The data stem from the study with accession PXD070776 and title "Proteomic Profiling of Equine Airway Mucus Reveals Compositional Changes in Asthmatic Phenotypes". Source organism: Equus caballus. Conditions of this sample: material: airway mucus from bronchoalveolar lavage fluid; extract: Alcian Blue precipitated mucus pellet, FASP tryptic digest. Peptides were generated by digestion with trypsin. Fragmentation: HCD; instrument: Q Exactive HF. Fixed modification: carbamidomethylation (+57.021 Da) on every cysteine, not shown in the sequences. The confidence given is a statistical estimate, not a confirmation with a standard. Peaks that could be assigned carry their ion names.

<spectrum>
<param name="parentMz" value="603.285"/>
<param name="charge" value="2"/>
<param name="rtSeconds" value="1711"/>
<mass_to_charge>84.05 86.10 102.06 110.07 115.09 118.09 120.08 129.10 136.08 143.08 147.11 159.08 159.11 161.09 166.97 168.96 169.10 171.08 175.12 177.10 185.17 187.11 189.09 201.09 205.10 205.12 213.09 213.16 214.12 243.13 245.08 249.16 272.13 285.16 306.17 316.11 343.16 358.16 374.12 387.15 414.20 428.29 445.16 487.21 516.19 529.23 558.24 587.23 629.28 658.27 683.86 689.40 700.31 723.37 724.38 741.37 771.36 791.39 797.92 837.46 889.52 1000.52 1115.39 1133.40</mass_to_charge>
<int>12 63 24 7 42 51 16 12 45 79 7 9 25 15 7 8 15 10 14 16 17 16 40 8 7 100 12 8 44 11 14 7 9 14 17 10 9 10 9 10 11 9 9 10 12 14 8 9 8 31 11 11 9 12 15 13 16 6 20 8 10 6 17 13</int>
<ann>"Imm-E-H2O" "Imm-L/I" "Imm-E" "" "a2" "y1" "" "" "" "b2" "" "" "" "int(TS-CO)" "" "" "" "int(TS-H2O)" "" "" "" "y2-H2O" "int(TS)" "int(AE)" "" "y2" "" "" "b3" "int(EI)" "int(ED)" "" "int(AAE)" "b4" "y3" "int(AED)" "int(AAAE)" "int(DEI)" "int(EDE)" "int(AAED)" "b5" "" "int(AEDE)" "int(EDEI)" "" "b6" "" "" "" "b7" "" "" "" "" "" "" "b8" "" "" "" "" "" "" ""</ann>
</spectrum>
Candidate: AAAAEDEIETSV
Posterior probability: 99%
PTMs: none | Backbone bonds with an ion: 10 of 11 | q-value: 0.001 | Source protein: Polymeric immunoglobulin receptor (PIGR, A0A9L0T780) | Location: 679-690 | Precursor neutral mass: 1204.555 Da | Cleavage: one end was not made by the enzyme | Order not shown by the fragments: none